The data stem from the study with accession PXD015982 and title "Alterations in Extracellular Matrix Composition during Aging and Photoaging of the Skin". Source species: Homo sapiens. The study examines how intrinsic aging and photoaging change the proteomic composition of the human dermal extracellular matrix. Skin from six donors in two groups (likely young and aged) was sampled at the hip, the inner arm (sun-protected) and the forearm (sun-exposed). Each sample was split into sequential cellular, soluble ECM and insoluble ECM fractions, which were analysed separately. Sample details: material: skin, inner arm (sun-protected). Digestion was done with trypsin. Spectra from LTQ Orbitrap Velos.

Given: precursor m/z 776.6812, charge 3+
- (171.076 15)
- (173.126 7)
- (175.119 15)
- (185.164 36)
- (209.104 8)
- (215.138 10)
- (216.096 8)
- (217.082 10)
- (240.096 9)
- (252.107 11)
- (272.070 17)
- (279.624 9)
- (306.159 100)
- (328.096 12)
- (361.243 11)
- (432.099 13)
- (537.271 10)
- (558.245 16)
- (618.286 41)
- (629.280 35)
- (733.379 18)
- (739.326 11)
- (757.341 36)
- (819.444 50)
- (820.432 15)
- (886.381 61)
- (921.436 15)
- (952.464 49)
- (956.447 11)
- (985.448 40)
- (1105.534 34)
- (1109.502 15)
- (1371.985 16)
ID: ESM[Oxidation]DTINHASQLVEQAHDMR
Confidence in the match: high, 90%
Modifications: oxidation on M3
Formula: C93H150N30O36S2
Theoretical neutral mass: 2327.0270 Da
Intensity explained: 49%
Bond coverage: 8 of 19
Protein match: Laminin subunit alpha-4 (LAMA4, Q16363)
Residues: 373-392
Organism: Homo sapiens
Measured neutral mass: 2327.022 Da
Interpreted peaks:
- (171.076 15) (unassigned)
- (173.126 7) (unassigned)
- (175.119 15) (y1)
- (185.164 36) (unassigned)
- (209.104 8) (int HA)
- (215.138 10) (int TI)
- (216.096 8) (int SQ)
- (217.082 10) (b2)
- (240.096 9) (unassigned)
- (252.107 11) (int NH)
- (272.070 17) (unassigned)
- (279.624 9) (y4^2+)
- (306.159 100) (y2)
- (328.096 12) (unassigned)
- (361.243 11) (unassigned)
- (432.099 13) (unassigned)
- (537.271 10) (unassigned)
- (558.245 16) (y4)
- (618.286 41) (unassigned)
- (629.280 35) (y5)
- (733.379 18) (unassigned)
- (739.326 11) (y6-18)
- (757.341 36) (y6)
- (819.444 50) (unassigned)
- (820.432 15) (unassigned)
- (886.381 61) (y7)
- (921.436 15) (unassigned)
- (952.464 49) (unassigned)
- (956.447 11) (unassigned)
- (985.448 40) (y8)
- (1105.534 34) (unassigned)
- (1109.502 15) (unassigned)
- (1371.985 16) (unassigned)